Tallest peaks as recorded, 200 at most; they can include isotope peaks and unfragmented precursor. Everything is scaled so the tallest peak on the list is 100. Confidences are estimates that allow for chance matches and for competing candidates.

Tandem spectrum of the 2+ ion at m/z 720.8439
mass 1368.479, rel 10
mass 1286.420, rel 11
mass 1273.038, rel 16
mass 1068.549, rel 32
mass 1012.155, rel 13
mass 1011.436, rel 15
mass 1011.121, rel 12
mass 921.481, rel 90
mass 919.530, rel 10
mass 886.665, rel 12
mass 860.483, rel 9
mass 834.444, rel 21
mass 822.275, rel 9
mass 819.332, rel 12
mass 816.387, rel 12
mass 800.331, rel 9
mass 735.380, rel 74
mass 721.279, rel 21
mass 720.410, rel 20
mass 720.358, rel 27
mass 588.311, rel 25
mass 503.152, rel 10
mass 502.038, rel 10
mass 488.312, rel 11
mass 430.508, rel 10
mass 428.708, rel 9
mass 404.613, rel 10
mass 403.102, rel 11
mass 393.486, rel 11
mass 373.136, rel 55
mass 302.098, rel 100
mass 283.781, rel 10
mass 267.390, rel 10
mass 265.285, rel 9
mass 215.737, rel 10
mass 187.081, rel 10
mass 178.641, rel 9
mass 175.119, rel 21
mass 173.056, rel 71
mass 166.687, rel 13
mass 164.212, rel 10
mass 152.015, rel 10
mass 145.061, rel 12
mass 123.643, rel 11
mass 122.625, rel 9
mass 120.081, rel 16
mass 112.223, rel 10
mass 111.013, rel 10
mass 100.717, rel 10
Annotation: 175.119 is y1; 588.311 is y5; 735.380 is y6; 834.444 is y7; 921.481 is y8; 1068.549 is y9; 173.056 is b1; 302.098 is b2; 373.136 is b3; 145.061 is a1; 120.081 is imm(F)
Peptide: [Carbamyl]-EEAFSVFGQVER [99%]
PTMs: carbamylation on the N-terminus
Precursor mass error: +3.6 ppm
Share of listed intensity explained: 54%
Backbone bonds with an ion: 8 of 11
Precursor neutral mass: 1439.673 Da
Order not shown by the fragments: G8-E11

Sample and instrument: The material is from Homo sapiens. The sample: clinical group: histologically normal; time: adult; material: esophagus; extract: basic reversed-phase peptide fractionation; method: basic reversed-phase fractionation, LTQ Orbitrap Velos; fraction: 06. Method used for fragmentation: HCD.